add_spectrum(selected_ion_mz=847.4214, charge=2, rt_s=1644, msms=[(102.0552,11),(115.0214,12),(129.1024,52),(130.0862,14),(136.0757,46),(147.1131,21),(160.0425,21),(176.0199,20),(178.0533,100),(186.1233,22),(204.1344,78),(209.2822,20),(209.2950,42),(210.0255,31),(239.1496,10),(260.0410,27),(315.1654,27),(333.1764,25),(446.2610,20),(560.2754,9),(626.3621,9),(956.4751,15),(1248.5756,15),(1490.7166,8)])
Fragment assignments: 147.1131: y1; 204.1344: y2; 333.1764: y3; 446.2610: y4; 626.3621: b5; 956.4751: b8; 560.2754: b9 2+; 1248.5756: b10; 1490.7166: b12; 129.1024: y1-H2O; 130.0862: y1-NH3; 186.1233: y2-H2O; 315.1654: y3-H2O; 239.1496: b2-NH3; 102.0552: imm(E); 136.0757: imm(Y)
Possible sequences:
#1 VRALE[Carbamidomethyl]ESNYELEGK 0.30
#2 [Carbamidomethyl]-VRALEESNYELEGK 0.20
Localization is not certain.
Precursor neutral mass: 1692.828 Da

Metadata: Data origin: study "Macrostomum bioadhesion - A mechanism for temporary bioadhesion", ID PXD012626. The sample under study is from Macrostomum lignano. Sample conditions: strain: DV1; material: adhesive footprints. The enzyme used for digestion was trypsin. Note that the data were acquired on Q Exactive with HCD fragmentation.